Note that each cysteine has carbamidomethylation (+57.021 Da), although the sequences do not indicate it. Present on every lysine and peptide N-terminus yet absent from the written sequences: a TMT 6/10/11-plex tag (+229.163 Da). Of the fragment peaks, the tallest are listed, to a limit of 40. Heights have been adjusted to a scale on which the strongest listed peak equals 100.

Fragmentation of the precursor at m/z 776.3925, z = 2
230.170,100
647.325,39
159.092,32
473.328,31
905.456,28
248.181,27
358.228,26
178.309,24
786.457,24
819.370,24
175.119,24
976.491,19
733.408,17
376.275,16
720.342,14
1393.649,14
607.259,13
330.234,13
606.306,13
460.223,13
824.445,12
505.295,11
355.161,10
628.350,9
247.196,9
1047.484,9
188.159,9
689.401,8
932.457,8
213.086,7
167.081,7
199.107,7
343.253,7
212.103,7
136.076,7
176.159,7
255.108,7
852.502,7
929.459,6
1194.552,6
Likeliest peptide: QFLDGDAWTNR, probability 99%
Mods: only the fixed ones
Theoretical neutral mass: 1550.7680 Da
Backbone bonds with an ion: 6 of 10
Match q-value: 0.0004
Protein: Calreticulin (Calr, P14211)
Neutral mass: 1550.770 Da
Ion assignments:
230.170  cleaved tag
647.325  y5
159.092  immonium W
905.456  b6
358.228  b1
819.370  y7
175.119  y1
976.491  b7
733.408  b4
330.234  a1
505.295  b2
1047.484  y9
1194.552  y10

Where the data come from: The sample originates from Mus musculus. Jejunal tissue lysed by bead-beating, trypsin digested, TMT 6-plex labelled, C18 nanoLC 120 min gradient, Orbitrap Fusion Lumos with MS2 and MS3 (SPS) acquisition. Experimental condition: material: jejunal tissue. Peptides were produced with trypsin as the protease. Spectra were acquired by HCD fragmentation; the instrument was Orbitrap Fusion Lumos.